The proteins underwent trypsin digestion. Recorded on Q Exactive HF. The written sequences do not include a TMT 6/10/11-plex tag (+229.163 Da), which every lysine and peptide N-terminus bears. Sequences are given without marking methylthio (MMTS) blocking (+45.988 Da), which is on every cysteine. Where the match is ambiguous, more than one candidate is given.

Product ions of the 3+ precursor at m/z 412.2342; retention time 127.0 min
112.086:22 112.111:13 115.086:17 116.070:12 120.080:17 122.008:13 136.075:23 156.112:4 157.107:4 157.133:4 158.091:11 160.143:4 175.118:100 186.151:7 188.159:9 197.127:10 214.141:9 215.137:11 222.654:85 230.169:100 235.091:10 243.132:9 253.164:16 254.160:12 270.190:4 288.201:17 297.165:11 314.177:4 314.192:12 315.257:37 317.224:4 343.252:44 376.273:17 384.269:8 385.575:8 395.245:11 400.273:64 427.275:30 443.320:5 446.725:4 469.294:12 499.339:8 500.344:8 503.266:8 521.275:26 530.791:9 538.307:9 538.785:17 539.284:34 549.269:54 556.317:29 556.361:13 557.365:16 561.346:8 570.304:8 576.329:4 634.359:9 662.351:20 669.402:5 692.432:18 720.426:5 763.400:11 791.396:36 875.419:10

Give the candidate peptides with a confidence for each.
LGCLEIRR
Reliability: 0.95

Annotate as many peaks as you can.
{"tag ion": 230.169, "y1": 175.118, "y3^2": 222.654, "b2": 400.273, "b3": 549.269, "b1": 343.252, "a1": 315.257, "b5": 791.396, "y3-17": 427.275, "y4-17": 556.317, "a3": 521.275, "Imm-R-17": 112.086, "b4": 662.351, "y2-17": 314.192, "y1-17": 158.091, "int. LE-28": 215.137, "a5": 763.400, "y7-17": 875.419, "a4": 634.359, "y3-17^2": 214.141, "b7^2": 530.791, "int. LE": 243.132, "y5-17": 669.402, "y7^2": 446.725, "int. IR": 270.190, "y1-18": 157.107}